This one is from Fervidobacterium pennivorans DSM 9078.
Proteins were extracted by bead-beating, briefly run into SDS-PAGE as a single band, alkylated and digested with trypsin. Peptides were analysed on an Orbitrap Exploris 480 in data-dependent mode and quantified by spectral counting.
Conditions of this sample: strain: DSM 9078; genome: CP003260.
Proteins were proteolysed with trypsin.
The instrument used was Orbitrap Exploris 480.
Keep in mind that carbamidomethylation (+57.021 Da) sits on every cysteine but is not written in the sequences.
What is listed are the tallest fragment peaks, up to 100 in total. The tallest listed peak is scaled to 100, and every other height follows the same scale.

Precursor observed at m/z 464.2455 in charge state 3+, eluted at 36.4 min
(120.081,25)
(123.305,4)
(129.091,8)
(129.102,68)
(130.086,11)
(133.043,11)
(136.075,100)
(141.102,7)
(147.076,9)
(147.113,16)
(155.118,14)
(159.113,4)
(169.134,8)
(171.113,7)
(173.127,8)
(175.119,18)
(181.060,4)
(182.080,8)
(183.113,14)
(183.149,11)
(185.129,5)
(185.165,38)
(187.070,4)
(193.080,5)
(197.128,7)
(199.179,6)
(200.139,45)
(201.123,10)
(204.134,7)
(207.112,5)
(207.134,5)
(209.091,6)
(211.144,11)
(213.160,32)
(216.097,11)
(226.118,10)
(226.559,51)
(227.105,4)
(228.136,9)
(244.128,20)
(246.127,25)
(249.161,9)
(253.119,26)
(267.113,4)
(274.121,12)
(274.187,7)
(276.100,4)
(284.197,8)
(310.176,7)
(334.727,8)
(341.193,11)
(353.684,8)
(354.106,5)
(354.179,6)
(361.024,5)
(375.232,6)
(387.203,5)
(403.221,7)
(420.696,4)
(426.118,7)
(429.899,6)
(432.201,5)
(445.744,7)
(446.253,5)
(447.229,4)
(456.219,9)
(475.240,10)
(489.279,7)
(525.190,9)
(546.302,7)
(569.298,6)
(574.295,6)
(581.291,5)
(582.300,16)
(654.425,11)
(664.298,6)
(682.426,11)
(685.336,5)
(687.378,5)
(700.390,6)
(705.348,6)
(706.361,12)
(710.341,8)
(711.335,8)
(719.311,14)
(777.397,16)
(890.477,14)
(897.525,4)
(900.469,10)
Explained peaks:
* 147.113 = y1 +K
* 204.134 = y2 +G
* 341.193 = y3 +H
* 456.219 = y4 +D
* 569.298 = y5 +I
* 706.361 = y6 +H
* 353.684 = y6^2
* 777.397 = y7 +A
* 890.477 = y8 +I
* 445.744 = y8^2
* 582.300 = y10^2 +CI
* 228.136 = b2 +NI
* 129.102 = y1-H2O
* 130.086 = y1-NH3
* 200.139 = a2
* 133.043 = imm. C(cam)
Ranking:
1) NICIIAHIDHGK: 99%
PTMs: only the fixed ones
Chemical formula: C60H99N19O17S
Monoisotopic mass: 1389.7187 Da
Precursor mass error: -2.9 ppm
Explained intensity: 25%
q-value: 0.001
From protein: Elongation factor 4 (lepA, H9UDJ6)
Protein positions: 9-20
Species: Fervidobacterium pennivorans
Residues whose order the peaks leave open: N1-I2, C3-I4